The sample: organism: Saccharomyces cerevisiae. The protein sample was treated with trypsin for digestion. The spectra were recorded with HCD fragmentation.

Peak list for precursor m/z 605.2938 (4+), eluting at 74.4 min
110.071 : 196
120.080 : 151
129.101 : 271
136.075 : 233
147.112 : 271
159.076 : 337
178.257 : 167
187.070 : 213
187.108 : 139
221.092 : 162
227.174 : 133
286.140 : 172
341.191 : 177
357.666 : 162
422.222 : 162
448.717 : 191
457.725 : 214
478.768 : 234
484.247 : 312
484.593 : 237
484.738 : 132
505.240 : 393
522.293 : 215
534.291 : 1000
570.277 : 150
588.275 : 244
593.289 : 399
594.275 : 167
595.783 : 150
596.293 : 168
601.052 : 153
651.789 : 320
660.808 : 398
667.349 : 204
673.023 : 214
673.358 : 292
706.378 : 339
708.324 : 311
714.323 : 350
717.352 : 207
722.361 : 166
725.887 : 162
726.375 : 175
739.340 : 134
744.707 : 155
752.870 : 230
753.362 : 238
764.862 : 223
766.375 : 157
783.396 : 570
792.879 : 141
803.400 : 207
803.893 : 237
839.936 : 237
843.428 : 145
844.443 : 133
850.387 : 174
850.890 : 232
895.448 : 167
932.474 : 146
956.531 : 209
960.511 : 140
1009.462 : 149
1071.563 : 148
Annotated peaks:
147.112,y1
341.191,y3
593.289,y5
843.428,y7
422.222,y7(2+)
660.808,y12(2+)
717.352,y13(2+)
752.870,y14(2+)
803.400,y15(2+)
744.707,y20(3+)
187.070,b2
714.323,b6
357.666,b6(2+)
457.725,b8(2+)
129.101,y1-H2O
448.717,b8-H2O(2+)
722.361,b14-NH3(2+)
159.076,a2
110.071,immonium H
120.080,immonium F
Proposed peptide: DAN[Deamidated]KFHVTALGGTFDHIHDGHK
Reliability: 0.85
Intensity explained: 31%; Order not fixed by the main ion series: D1-A2, N3-H6, G11-D15, H16-I17, H18-D19, G20-H21